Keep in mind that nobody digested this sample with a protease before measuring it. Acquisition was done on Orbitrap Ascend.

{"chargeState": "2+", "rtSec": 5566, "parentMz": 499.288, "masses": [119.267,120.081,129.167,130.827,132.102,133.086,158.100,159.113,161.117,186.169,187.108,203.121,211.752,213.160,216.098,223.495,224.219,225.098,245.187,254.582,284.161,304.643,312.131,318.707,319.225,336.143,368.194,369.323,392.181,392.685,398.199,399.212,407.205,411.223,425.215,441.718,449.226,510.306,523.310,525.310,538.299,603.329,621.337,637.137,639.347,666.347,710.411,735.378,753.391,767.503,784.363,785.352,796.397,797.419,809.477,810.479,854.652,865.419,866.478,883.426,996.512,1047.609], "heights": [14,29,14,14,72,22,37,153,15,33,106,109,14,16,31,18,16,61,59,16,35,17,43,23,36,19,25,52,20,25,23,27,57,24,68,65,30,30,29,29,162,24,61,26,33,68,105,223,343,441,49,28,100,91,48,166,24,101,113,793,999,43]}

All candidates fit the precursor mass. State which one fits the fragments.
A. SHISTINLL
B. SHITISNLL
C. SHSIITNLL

The answer is C.

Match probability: 99%
Interpreted peaks: {"y1": 132.102, "b2": 225.098, "y2": 245.187, "b3": 312.131, "b7-H2O++": 368.194, "b4-H2O": 407.205, "b4": 425.215, "a5": 510.306, "b5": 538.299, "b6-H2O": 621.337, "b6": 639.347, "b7-H2O": 735.378, "b7": 753.391, "b8": 866.478}